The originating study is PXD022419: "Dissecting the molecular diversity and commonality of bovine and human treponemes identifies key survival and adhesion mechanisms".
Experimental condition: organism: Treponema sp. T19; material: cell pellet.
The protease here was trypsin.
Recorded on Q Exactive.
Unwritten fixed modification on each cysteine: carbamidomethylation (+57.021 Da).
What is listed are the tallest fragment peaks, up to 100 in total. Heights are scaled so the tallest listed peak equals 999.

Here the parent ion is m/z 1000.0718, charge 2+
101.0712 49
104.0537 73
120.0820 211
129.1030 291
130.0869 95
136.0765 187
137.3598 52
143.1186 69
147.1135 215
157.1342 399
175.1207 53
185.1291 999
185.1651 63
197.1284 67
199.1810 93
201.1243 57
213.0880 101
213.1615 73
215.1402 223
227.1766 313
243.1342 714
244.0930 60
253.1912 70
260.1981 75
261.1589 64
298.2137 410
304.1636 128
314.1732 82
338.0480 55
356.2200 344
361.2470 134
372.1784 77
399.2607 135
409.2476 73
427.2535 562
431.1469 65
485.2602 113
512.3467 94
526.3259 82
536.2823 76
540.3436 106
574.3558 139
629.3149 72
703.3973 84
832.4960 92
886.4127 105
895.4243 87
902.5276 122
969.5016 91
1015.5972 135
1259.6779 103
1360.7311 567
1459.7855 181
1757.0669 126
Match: ALLELVTEDLAKENVTLK
Estimated confidence: confident, 99%
Formula: C89H155N21O30
Calculated monoisotopic mass: 1998.1249 Da
Precursor mass error: +2.1 ppm
Bond coverage: 13 of 17
Protein: Lipoprotein (HMPREF9195_02372, A0AA87NN64)
Position in protein: 42-59
Ion assignments: 129.1030 is y1-H2O, 130.0869 is y1-NH3, 147.1135 is y1, 157.1342 is a2, 185.1291 is b2, 185.1651 is int. LV-CO, 197.1284 is int. TL-H2O, 199.1810 is int. LL-CO, 201.1243 is int. VT, 213.1615 is int. LV, 215.1402 is int. TL, 227.1766 is int. LL, 243.1342 is int. LE, 244.0930 is int. EN, 260.1981 is y2, 298.2137 is b3, 356.2200 is int. LLE, 361.2470 is y3, 399.2607 is a4, 409.2476 is b4-H2O, 427.2535 is b4, 512.3467 is a5, 540.3436 is b5, 574.3558 is y5, 703.3973 is y6, 902.5276 is y8, 1015.5972 is y9, 1259.6779 is y11, 1360.7311 is y12, 1459.7855 is y13